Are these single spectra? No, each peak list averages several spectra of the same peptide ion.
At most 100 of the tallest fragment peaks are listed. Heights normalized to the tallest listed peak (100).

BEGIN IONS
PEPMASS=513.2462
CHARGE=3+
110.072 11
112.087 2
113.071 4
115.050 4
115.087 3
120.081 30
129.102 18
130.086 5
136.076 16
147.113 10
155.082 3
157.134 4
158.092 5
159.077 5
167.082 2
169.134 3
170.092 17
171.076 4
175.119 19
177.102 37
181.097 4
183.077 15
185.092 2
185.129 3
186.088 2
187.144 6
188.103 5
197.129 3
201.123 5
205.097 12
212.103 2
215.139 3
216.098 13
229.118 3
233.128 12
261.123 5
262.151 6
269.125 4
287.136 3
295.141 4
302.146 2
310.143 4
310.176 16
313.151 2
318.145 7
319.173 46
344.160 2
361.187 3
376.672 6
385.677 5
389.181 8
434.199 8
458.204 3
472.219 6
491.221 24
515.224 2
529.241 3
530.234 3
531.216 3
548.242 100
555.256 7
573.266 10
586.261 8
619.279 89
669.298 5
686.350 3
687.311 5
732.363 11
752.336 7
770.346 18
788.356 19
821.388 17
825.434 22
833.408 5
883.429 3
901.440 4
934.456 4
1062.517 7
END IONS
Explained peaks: y1 +R = 175.12; y2 +S = 262.15; y3 +G = 319.17; y4 +D = 434.20; y5 +G = 491.22; y6 +G = 548.24; y7 +A = 619.28; y7^2 = 310.14; y8 +I = 732.36; y9 +T = 833.41; y10 +T = 934.46; y12 +GA = 1062.52; b2 +GG = 115.05; b3 +T = 216.10; b4 +P = 313.15; y1-17 = 158.09; y3-17 = 302.15; y6-18 = 530.23; y6-17 = 531.22; b4-18 = 295.14; b5-18 = 458.20; b6-18 = 515.22; b7-18 = 586.26; b8-18 = 687.31; b9-18 = 788.36; b10-18 = 901.44; a3 = 188.10; int(IA-28) = 157.13; int(GT) = 159.08; int(IA) = 185.13; int(AGG) = 186.09; int(TI-28) = 187.14; int(TI-18) = 197.13; int(TI) = 215.14; int(PY-28) = 233.13; int(PY) = 261.12; int(PYG) = 318.15; int(PYGA) = 389.18; imm(R-17) = 112.09; imm(Y) = 136.08
Interpretation: GGTPYGATTIAGGDGSR
Probability: 0.99
PTMs: none
Chemical formula: C63H100N20O25
Calculated monoisotopic mass: 1536.7168 Da
Share of listed intensity explained: 59%

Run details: The material is from Escherichia coli. Fragmentation was done with HCD.